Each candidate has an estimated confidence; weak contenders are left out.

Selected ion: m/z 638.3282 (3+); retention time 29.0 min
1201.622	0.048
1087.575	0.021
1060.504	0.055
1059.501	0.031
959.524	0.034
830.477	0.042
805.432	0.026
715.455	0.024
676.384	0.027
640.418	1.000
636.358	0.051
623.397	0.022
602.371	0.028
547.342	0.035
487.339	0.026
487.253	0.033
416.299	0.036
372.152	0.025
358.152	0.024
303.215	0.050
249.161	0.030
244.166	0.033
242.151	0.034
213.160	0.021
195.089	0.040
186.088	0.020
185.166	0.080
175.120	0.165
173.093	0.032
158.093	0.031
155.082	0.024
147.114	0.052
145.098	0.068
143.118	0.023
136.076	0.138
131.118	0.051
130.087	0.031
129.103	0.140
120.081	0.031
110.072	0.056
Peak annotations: 175.120 -> y1 +R; 303.215 -> y2 +K; 416.299 -> y3 +L; 487.339 -> y4 +A; 602.371 -> y5 +D; 715.455 -> y6 +I; 830.477 -> y7 +D; 959.524 -> y8 +E; 1087.575 -> y9 +Q; 1201.622 -> y10 +N; 242.151 -> b2 +IQ; 158.093 -> y1-NH3
Candidate peptides: {"IQNGEAVNQEDIDALKR": "very high"}
PTMs: none; Elemental formula: C79H133N25O30; Calculated mass: 1911.9650 Da; Precursor error: -1.2 ppm; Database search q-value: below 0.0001; Measured neutral mass: 1911.963 Da

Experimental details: Cleaved with trypsin. Fragmentation by HCD.